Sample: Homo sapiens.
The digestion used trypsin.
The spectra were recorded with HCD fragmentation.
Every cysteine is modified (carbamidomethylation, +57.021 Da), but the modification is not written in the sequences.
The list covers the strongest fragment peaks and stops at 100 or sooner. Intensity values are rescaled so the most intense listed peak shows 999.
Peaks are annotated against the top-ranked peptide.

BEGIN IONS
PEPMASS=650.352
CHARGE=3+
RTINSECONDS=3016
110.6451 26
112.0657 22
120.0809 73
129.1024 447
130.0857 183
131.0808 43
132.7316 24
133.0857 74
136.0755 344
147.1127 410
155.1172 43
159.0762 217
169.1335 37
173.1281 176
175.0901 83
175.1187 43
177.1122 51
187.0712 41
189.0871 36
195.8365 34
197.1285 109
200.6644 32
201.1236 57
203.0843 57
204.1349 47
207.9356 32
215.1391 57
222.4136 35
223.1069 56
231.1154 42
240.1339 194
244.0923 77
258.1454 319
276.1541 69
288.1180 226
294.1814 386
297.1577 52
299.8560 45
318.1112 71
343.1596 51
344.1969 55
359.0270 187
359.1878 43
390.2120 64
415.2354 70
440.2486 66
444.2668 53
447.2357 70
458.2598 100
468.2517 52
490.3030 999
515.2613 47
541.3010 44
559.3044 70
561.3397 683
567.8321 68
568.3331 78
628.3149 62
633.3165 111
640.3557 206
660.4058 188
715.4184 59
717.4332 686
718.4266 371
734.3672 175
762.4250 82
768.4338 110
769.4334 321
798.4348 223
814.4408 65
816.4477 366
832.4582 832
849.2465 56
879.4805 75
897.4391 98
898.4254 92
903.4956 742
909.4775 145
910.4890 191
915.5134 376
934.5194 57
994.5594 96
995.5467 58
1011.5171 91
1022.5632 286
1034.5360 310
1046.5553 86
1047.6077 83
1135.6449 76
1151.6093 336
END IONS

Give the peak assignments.
120.08 = imm(F); 129.10 = y(1)-H2O; 130.09 = y(1)-NH3; 147.11 = y(1); 159.08 = internal AD-CO; 173.13 = internal TV-CO; 175.09 = internal MA-CO; 187.07 = internal AD; 189.09 = internal TS; 197.13 = y(3)(2+); 201.12 = internal TV; 203.08 = internal MA; 231.12 = internal VM; 240.13 = b(2)-H2O; 244.09 = internal ADG; 258.15 = b(2); 294.18 = y(2); 318.11 = internal MAD; 343.16 = internal ADGV; 344.20 = internal PVF; 359.19 = b(3); 415.24 = internal APVF; 440.25 = b(4)-H2O; 458.26 = b(4); 490.30 = y(4); 515.26 = b(10)-NH3(2+); 541.30 = b(5)-H2O; 559.30 = b(5); 561.34 = y(5); 660.41 = y(6); 717.43 = y(7); 798.43 = b(8)-H2O; 814.44 = y(8)-H2O; 816.45 = b(8); 832.46 = y(8); 903.50 = y(9); 915.51 = b(9); 1034.54 = y(10); 1046.56 = b(10)

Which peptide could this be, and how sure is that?
1. EKTVTSLGVMADGVAPVFK (0.99)

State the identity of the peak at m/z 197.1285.
Ion: y(3)(2+). m/z: 197.1285. Corresponds to the last 3 residues (VFK), charge 2+.